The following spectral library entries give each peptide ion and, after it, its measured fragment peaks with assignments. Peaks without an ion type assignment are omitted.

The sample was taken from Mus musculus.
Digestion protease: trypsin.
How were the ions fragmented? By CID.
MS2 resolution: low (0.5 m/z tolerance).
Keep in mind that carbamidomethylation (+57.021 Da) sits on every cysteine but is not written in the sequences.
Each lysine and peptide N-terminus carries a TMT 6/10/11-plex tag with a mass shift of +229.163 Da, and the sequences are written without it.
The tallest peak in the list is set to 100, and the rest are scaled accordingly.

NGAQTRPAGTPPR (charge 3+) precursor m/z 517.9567
175.1, 5 <y1>
344.1, 7 <b1>
348.2, 13 <y7(2+)>
352.2, 19 <y3-17>
369.2, 16 <y3>
401.2, 5 <b2>
426.2, 4 <y8(2+)>
429.3, 99 <b6(2+)>
470.2, 4 <y4>
472.1, 16 <b3>
512.0, 74 <precursor-18(3+)>
527.2, 15 <y5>
541.8, 9 <b9(2+)>
576.2, 3 <y11(2+)>
583.4, 21 <b10-18(2+) or b4-17>
592.3, 100 <b10(2+)>
600.2, 27 <b4>
601.3, 6 <b4+i>
604.8, 16 <y12(2+)>
640.8, 6 <b11(2+)>
689.5, 37 <b12(2+)>
695.2, 86 <y7>
696.1, 21 <y7+i>
Estimated confidence: 99%

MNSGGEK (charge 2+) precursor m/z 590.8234
361.1, 10 <b1>
376.2, 53 <y1>
377.2, 8 <y1+i>
475.2, 8 <b2>
562.1, 12 <b3 or y3>
581.9, 100 <precursor-18(2+)>
619.2, 16 <y4 or b4>
706.2, 12 <y5>
805.2, 30 <b6>
806.2, 7 <b6+i>
820.3, 29 <y6>
Estimated confidence: 95%